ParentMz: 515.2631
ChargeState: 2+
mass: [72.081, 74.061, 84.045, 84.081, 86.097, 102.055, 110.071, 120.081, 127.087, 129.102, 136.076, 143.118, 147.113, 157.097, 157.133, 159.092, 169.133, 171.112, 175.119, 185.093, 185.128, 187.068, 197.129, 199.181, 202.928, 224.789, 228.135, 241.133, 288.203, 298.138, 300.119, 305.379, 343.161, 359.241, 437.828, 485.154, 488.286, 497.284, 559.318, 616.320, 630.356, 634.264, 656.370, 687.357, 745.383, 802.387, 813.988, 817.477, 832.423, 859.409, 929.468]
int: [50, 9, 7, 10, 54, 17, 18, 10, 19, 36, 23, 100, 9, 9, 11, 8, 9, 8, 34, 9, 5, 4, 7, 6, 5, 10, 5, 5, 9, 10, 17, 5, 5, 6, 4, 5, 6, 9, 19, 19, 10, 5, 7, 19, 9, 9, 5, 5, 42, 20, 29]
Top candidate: (+57.02)-LGDAPC(+57.02)AIR
Match confidence: 85%
Next best: nothing close
Modified residues: carbamidomethylation on the N-terminus and carbamidomethylation on C6 | Calculated mass: 1028.5073 Da | Share of listed intensity explained: 37% | Cleavages seen: 7 of 8 | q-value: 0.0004 | Order not shown by the fragments: P5-C6
Ion assignments:
86.097  Imm-L/I
143.118  a1+
171.112  b1+
175.119  y1+
228.135  b2+
288.203  y2+
343.161  b3+
359.241  y3+
616.320  y5+
687.357  y6+
802.387  y7+
859.409  y8+

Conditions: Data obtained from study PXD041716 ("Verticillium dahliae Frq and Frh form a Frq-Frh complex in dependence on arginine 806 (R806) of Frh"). Sample origin: Verticillium dahliae JR2. Sample conditions: strain: JR2; material: mycelium; medium: simulated xylem medium; time: 2 days; extract: GFP pull-down eluate. The digest was prepared with trypsin. Tandem mass spectra were obtained on Q Exactive HF. These are deconvoluted peaks, so an ion of higher charge, the precursor included, can appear at its 1+ m/z.